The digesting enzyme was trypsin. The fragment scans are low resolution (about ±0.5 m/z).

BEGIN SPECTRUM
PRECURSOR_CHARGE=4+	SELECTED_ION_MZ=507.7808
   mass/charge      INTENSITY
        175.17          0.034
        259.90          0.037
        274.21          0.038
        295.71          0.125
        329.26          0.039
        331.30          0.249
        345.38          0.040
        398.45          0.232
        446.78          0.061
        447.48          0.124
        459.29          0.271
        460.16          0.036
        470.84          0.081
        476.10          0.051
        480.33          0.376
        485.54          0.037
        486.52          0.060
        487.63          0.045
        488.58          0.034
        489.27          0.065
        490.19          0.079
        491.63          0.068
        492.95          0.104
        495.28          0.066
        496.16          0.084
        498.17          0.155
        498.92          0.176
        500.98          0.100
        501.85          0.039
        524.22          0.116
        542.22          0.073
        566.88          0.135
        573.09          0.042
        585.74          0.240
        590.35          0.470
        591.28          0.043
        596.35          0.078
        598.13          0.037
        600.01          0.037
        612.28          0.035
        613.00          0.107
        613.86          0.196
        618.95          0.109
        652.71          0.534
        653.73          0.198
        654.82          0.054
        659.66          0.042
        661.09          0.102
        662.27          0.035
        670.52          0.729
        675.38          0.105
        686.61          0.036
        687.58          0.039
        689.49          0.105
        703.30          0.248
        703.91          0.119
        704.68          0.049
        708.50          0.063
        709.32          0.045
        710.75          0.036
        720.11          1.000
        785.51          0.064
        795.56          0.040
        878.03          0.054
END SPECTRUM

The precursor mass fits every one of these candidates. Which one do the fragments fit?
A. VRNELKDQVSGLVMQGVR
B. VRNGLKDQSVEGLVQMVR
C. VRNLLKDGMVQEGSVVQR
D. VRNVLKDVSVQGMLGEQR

A
b and y ions that find a matching peak: 23 for A, 9 for B, 7 for C and 8 for D.

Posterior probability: 0.99
Peaks accounted for: y1 at 175.17; y2 at 274.21; y5++ at 295.71; y3 at 331.30; b12+++ at 447.48; y4 at 459.29; y4 iso1 at 460.16; b13+++ at 480.33; b14+++ at 524.22; b15+++ at 566.88; y5 at 590.35; y5 iso1 at 591.28; b5 at 612.28; b11++ at 613.86; b17+++ at 618.95; b12++ at 670.52; y6 at 689.49; b13++ at 720.11